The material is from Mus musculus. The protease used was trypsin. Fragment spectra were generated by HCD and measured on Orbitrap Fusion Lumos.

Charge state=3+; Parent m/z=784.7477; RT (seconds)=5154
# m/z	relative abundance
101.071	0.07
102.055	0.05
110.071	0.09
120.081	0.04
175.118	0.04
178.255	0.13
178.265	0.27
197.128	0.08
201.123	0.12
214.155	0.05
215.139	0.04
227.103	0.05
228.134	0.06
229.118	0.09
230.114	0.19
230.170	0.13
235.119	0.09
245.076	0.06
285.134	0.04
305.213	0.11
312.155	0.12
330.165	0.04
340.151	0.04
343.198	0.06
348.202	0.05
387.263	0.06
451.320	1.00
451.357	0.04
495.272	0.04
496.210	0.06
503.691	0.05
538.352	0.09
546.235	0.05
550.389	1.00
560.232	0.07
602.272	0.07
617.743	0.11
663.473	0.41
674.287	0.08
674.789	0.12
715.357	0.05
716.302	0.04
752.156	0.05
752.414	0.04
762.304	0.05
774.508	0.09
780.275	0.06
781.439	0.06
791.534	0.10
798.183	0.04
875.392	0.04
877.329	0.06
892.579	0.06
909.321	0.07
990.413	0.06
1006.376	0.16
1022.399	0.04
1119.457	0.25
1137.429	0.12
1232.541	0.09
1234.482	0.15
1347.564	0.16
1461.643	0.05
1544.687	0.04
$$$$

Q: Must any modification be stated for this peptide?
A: Yes, specifically carbamidomethylation on C7 and a TMTpro tag on K17.

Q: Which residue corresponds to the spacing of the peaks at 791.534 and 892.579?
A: The difference is 101.045, which corresponds to threonine (T), residue mass 101.048.

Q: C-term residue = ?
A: K (lysine).

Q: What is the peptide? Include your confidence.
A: IPHFGYC(cam)DEIDLTQLVK(tmtpro) (99%)

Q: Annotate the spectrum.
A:
m/z 101.071: immonium Q
m/z 102.055: immonium E
m/z 110.071: immonium H
m/z 120.081: immonium F
m/z 197.128: internal LT-H2O
m/z 201.123: internal ID-CO
m/z 215.139: internal LT
m/z 229.118: internal ID
m/z 230.114: internal TQ
m/z 235.119: internal PH
m/z 245.076: internal DE
m/z 285.134: internal HF
m/z 305.213: cleaved tag
m/z 312.155: internal DLT-H2O
m/z 330.165: internal DLT
m/z 343.198: internal LTQ
m/z 348.202: b3
m/z 451.320: y1
m/z 495.272: b4
m/z 550.389: y2
m/z 560.232: b9 2+
m/z 602.272: internal PHFGY
m/z 663.473: y3
m/z 674.287: b11 2+
m/z 674.789: b11 2+ isotope
m/z 715.357: b6
m/z 762.304: internal PHFGYC(cam)
m/z 774.508: y4-NH3
m/z 791.534: y4
m/z 875.392: b7
m/z 892.579: y5
m/z 990.413: b8
m/z 1119.457: b9
m/z 1232.541: b10
m/z 1347.564: b11